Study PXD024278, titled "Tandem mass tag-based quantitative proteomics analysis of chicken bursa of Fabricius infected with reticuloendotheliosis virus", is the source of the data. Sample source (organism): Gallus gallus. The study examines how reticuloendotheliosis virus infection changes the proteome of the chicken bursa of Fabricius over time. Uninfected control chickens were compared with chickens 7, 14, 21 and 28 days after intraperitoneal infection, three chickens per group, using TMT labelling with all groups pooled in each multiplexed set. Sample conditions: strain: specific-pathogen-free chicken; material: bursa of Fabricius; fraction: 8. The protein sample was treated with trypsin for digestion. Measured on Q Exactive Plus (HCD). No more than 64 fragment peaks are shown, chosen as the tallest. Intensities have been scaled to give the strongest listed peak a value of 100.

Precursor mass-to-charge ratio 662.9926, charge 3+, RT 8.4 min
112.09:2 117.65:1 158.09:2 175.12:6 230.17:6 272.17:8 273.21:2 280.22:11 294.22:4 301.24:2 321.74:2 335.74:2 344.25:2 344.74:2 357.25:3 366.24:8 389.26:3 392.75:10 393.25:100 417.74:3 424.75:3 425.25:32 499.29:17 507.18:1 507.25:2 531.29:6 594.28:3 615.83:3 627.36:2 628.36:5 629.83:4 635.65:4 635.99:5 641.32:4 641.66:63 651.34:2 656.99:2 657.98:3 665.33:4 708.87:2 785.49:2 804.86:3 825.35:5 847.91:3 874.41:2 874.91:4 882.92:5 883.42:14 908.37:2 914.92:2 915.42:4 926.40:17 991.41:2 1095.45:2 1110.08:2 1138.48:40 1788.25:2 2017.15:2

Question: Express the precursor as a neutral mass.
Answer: Mass (neutral) 1985.956 Da, computed as (m/z − 1.00728) × 3.

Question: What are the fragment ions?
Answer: precursor-64^3 = 641.66, y11 = 1138.48, b3^2 = 425.25, y9 = 926.40, y1 = 175.12, intact tag = 230.17, b5^2 = 531.29, y8 = 825.35, b1^2 = 294.22, y6 = 594.28, y5 = 507.25, precursor-18^3 = 656.99, y1-17 = 158.09, Imm-R-17 = 112.09, b3-64 = 785.49

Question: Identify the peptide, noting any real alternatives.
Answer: [TMT6plex]-K[TMT6plex]M[Oxidation]DPDTC[Carbamidomethyl]ASTGSSR
Confidence: 0.99

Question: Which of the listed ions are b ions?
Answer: b1, b3 and b5.

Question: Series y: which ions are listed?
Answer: y1, y5, y6, y8, y9 and y11.

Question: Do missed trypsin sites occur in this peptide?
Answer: The enzyme failed to cut after K1, giving a count of 1.